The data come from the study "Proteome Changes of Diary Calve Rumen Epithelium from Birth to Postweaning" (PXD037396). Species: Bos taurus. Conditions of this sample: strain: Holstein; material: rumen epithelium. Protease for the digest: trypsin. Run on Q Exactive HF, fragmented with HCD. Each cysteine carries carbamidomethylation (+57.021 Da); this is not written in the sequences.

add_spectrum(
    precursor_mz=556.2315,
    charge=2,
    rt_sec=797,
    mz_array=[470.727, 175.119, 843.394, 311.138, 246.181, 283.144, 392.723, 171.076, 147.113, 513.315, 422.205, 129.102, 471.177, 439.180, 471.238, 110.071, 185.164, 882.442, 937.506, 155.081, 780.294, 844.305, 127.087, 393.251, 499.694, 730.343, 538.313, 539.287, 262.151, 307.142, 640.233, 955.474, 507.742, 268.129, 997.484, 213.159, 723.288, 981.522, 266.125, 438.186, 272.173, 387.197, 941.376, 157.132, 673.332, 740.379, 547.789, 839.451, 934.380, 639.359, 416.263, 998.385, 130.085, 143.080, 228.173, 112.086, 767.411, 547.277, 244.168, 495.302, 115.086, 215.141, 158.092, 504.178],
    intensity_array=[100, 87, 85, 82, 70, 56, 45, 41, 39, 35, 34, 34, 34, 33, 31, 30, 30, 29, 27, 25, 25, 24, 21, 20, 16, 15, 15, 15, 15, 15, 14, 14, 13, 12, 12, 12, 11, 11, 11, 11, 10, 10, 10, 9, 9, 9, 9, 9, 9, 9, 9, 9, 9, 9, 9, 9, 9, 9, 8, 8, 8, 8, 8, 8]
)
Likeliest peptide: LGPGM[+15.9949]SDMCK (good)
Molecular formula: C43H74N12O16S3
Precursor mass error: -2.1 ppm
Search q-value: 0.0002
Source protein: Prosaposin (PSAP, P26779)
Residues: 234-243
Measured neutral mass: 1110.448 Da
Residues whose order the peaks leave open: G4-M5, S6-D7
Ion assignments: 147.113 = y1, 307.142 = y2, 438.186 = y3, 640.233 = y5, 844.305 = y7, 471.177 = y8++, 998.385 = y9, 499.694 = y9++, 129.102 = y1-H2O, 130.085 = y1-NH3, 439.180 = y8-CH4SO++, 934.380 = y9-CH4SO